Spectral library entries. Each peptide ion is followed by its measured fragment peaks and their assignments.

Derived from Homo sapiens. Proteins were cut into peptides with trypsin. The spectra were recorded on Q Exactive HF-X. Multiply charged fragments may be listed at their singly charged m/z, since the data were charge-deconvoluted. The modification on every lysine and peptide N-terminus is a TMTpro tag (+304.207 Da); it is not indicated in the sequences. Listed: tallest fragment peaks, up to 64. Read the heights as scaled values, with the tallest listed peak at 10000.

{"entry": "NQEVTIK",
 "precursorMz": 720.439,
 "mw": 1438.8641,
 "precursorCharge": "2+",
 "mz": [110.072, 169.134, 173.150, 175.119, 176.160, 197.129, 230.170, 232.177, 233.180, 276.216, 305.214, 314.181, 323.225, 338.182, 348.256, 349.718, 376.252, 388.288, 419.258, 442.274, 451.321, 463.284, 491.279, 508.342, 547.318, 564.405, 588.333, 591.379, 648.366, 655.378, 659.407, 665.453, 676.360, 687.402, 690.448, 712.427, 725.431, 731.450, 747.434, 754.448, 758.474, 764.523, 775.428, 776.432, 786.470, 859.467, 869.509, 876.476, 877.479, 886.570, 950.569, 972.552, 990.564, 1001.599, 1136.662, 1211.708, 1215.704, 1220.718, 1262.715, 1268.732, 1279.735, 1284.752, 1376.840, 1440.876],
 "i": [2180, 403, 371, 946, 387, 423, 4010, 781, 1361, 611, 3120, 616, 1871, 666, 848, 400, 2241, 1016, 1308, 743, 5514, 373, 10000, 2007, 972, 1492, 487, 3003, 549, 562, 1166, 2342, 3150, 2275, 1918, 537, 747, 789, 720, 496, 1275, 1103, 1024, 1145, 1941, 346, 434, 828, 1415, 5104, 1377, 674, 1095, 591, 402, 422, 3662, 3060, 863, 369, 5290, 7100, 3816, 7299],
 "label": ["", "", "", "", "", "", "", "", "", "", "tag ion", "", "", "", "", "", "", "", "b1", "", "y1", "", "", "", "b2", "y2", "", "", "a3", "", "", "y3", "b3", "", "", "", "", "", "a4", "", "", "y4", "b4", "", "", "", "", "b5", "", "", "", "", "", "", "", "", "", "", "", "", "", "", "", ""]}
Match confidence: 99%

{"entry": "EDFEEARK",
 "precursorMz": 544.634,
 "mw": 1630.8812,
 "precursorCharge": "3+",
 "mz": [110.072, 120.081, 136.076, 175.119, 209.604, 230.154, 230.170, 232.177, 233.180, 246.156, 294.183, 305.214, 323.225, 341.185, 388.288, 414.278, 434.257, 442.274, 451.321, 517.321, 523.340, 549.285, 564.404, 570.333, 580.362, 590.396, 651.310, 665.452, 670.396, 678.459, 696.354, 698.391, 709.404, 807.503, 825.397, 922.477, 923.477, 927.486, 927.548, 933.473, 933.556, 954.433, 1039.449, 1044.465, 1083.614, 1088.679, 1198.641, 1199.587, 1238.583, 1245.604, 1290.602, 1292.591, 1301.618, 1304.630, 1307.627, 1309.618, 1311.615, 1317.641, 1319.646, 1321.656, 1323.652, 1337.611, 1470.754, 1475.768],
 "i": [10000, 3113, 1382, 3538, 1776, 1208, 4521, 896, 1501, 1654, 2431, 5800, 8246, 881, 2505, 987, 964, 3674, 9108, 1828, 1338, 5036, 1120, 4010, 844, 1477, 1869, 1162, 1418, 2459, 2155, 5151, 1079, 1131, 1804, 1071, 1851, 2138, 894, 1358, 1092, 956, 2573, 3056, 2022, 1088, 1090, 2713, 949, 1032, 1134, 3905, 3297, 1897, 2151, 2654, 7138, 3669, 2331, 4533, 2244, 1169, 5297, 4633],
 "label": ["", "Imm-F", "", "", "", "", "", "", "", "", "", "tag ion", "", "", "", "", "b1", "", "y1", "", "", "b2", "", "", "", "y2-NH3", "", "", "", "y3", "b3", "", "", "y4", "b4", "", "", "", "", "", "", "b5", "", "", "y6", "", "y7", "", "", "", "", "", "", "", "", "", "", "", "", "", "", "", "", ""]}
Match confidence: 98%

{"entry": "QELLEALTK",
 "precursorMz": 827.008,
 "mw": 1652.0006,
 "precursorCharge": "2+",
 "mz": [110.072, 120.081, 136.076, 173.150, 175.119, 178.166, 179.170, 230.170, 232.177, 233.180, 233.187, 243.134, 248.194, 288.203, 300.445, 305.214, 314.171, 322.241, 323.225, 326.217, 337.202, 348.258, 356.218, 388.288, 405.278, 418.299, 433.273, 450.318, 451.320, 461.316, 534.322, 552.369, 562.317, 580.366, 647.406, 665.453, 673.398, 675.401, 736.490, 760.489, 788.485, 818.003, 818.495, 847.522, 863.506, 865.533, 889.484, 889.541, 917.528, 978.617, 988.564, 1073.657, 1091.701, 1101.648, 1184.687, 1202.693, 1220.744, 1348.813, 1423.845, 1474.853, 1478.870, 1491.874, 1496.888, 1653.009],
 "i": [927, 687, 511, 412, 750, 285, 374, 4316, 653, 1466, 281, 427, 388, 267, 388, 2866, 449, 395, 892, 389, 322, 280, 216, 1073, 1037, 226, 4255, 306, 5830, 283, 1066, 4798, 5879, 239, 1619, 3077, 585, 6559, 3927, 628, 5194, 310, 280, 651, 879, 2879, 270, 560, 7170, 2233, 6587, 311, 1236, 3320, 318, 1022, 980, 382, 694, 1026, 1747, 4947, 8745, 10000],
 "label": ["", "", "", "", "", "", "", "", "", "", "", "int EL", "", "", "", "tag ion", "int LEA", "", "", "", "", "", "int ELL", "", "a1", "", "b1", "", "y1", "", "a2", "y2", "b2", "", "a3", "y3", "", "b3", "y4", "a4", "b4", "prec-H2O++", "prec-NH3++", "y5-H2O", "", "y5", "", "", "b5", "y6", "b6", "a7", "y7", "b7", "b8-H2O", "b8", "y8", "", "", "", "", "", "", "prec"]}
Match confidence: 99%

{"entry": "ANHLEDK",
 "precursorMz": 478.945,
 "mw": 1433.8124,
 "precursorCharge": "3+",
 "mz": [110.072, 112.087, 116.071, 120.081, 136.076, 155.163, 156.077, 156.160, 157.109, 157.163, 158.093, 159.176, 173.150, 175.119, 179.170, 207.643, 209.653, 210.172, 211.660, 215.139, 221.640, 223.156, 224.114, 225.099, 229.130, 230.170, 232.140, 232.177, 233.180, 247.153, 248.194, 250.163, 251.149, 252.109, 301.164, 305.214, 322.241, 323.225, 347.236, 348.221, 348.256, 364.264, 376.252, 377.194, 388.288, 393.278, 414.279, 418.298, 442.274, 451.321, 461.316, 462.300, 490.296, 566.348, 582.332, 599.359, 610.328, 627.354, 677.379, 695.390, 712.443, 716.346, 808.474, 1058.593],
 "i": [9018, 178, 286, 158, 404, 669, 160, 175, 187, 479, 2963, 132, 201, 10000, 235, 280, 241, 247, 170, 146, 179, 168, 146, 145, 293, 968, 428, 254, 393, 148, 217, 199, 268, 213, 147, 5848, 1387, 1974, 4836, 503, 205, 186, 1155, 568, 276, 242, 125, 217, 199, 1244, 149, 2709, 5125, 847, 473, 1733, 620, 2272, 219, 1121, 127, 139, 420, 135],
 "label": ["Imm-H", "", "", "", "", "", "", "", "", "", "", "", "", "", "", "", "", "", "", "", "", "int HL-CO", "int NH-CO", "", "", "", "", "", "", "", "", "", "int HL", "int NH", "", "tag ion", "", "", "", "", "a1", "", "b1", "", "", "", "", "", "", "y1", "", "a2", "b2", "y2", "", "a3", "b3-NH3", "b3", "y3-H2O", "y3", "", "", "y4", ""]}
Match confidence: 99%

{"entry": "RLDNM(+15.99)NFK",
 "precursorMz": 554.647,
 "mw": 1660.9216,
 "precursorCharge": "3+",
 "mz": [110.072, 112.087, 120.081, 147.113, 158.092, 175.119, 179.170, 230.170, 232.141, 232.177, 233.180, 276.215, 290.180, 304.161, 305.214, 309.225, 323.225, 327.196, 388.288, 418.296, 444.290, 451.320, 500.778, 509.637, 528.287, 534.304, 598.388, 672.400, 684.890, 689.427, 712.429, 732.466, 775.472, 786.446, 946.538, 947.499, 950.515, 951.513, 953.519, 1000.550, 1093.607, 1108.641, 1119.625, 1165.630, 1204.611, 1258.616, 1269.649, 1274.654, 1277.656, 1283.682, 1285.688, 1287.678, 1289.677, 1293.716, 1365.755, 1369.760, 1419.766, 1424.777, 1436.795, 1441.809, 1500.780, 1506.797, 1597.932, 1893.113],
 "i": [5694, 779, 2336, 777, 1205, 4976, 804, 5059, 945, 1227, 2293, 843, 930, 1827, 4217, 895, 8077, 830, 1498, 854, 831, 6036, 803, 1285, 1818, 1210, 2002, 1890, 1098, 8456, 1142, 804, 3552, 1225, 2117, 4046, 847, 3064, 3344, 951, 1259, 4888, 1422, 1313, 1188, 2097, 1492, 2565, 5251, 1377, 1741, 2548, 1908, 1530, 2115, 1319, 1592, 2579, 10000, 9076, 1061, 793, 3894, 1174],
 "label": ["", "Imm-R-NH3", "Imm-F", "", "", "", "", "", "", "", "", "", "", "", "tag ion", "", "", "", "", "", "", "y1", "", "", "", "", "y2", "b3-NH3", "", "b3", "y3", "", "", "b4-NH3", "", "", "", "", "", "b6-CH4SO", "", "", "", "", "", "", "", "", "", "", "", "", "", "", "", "", "", "", "", "", "", "", "", ""]}
Match confidence: 95%

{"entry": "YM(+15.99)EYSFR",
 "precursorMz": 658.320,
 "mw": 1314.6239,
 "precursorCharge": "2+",
 "mz": [112.087, 116.071, 120.081, 136.076, 158.093, 159.100, 175.119, 190.098, 207.113, 209.524, 213.087, 230.170, 233.180, 235.108, 305.162, 305.214, 322.188, 376.151, 376.198, 377.194, 392.195, 409.220, 417.188, 440.284, 468.278, 551.316, 555.258, 572.283, 650.807, 651.299, 652.363, 680.358, 683.315, 698.326, 701.326, 727.304, 744.356, 757.341, 784.364, 815.425, 843.423, 904.382, 912.445, 930.455, 947.428, 969.529, 1001.435, 1004.453, 1009.475, 1019.461, 1022.472, 1056.449, 1073.473, 1078.489, 1090.496, 1095.511, 1118.492, 1121.501, 1139.474, 1142.484, 1154.497, 1158.508, 1165.596, 1251.635],
 "i": [294, 226, 1074, 1238, 817, 511, 2245, 327, 482, 290, 173, 429, 269, 253, 833, 419, 517, 167, 168, 238, 816, 241, 257, 2930, 846, 385, 328, 1790, 237, 177, 229, 1100, 783, 279, 558, 375, 352, 188, 443, 243, 353, 336, 256, 415, 239, 318, 180, 526, 243, 260, 377, 203, 1455, 1597, 7656, 10000, 326, 1071, 232, 202, 317, 505, 646, 3933],
 "label": ["Imm-R-NH3", "", "Imm-F", "Imm-Y", "y1-NH3", "", "y1", "", "", "", "", "", "", "", "y2-NH3", "tag ion", "y2", "", "", "", "y3-NH3", "y3", "", "a1", "b1", "b2-CH4SO", "y4-NH3", "y4", "", "", "", "b3-CH4SO", "y5-H2O", "", "y5", "", "b3", "", "y6-CH4SO", "", "b4-CH4SO", "", "", "b5-CH4SO", "", "", "", "", "", "", "", "", "", "", "", "", "", "", "", "", "", "", "", ""]}
Match confidence: 99%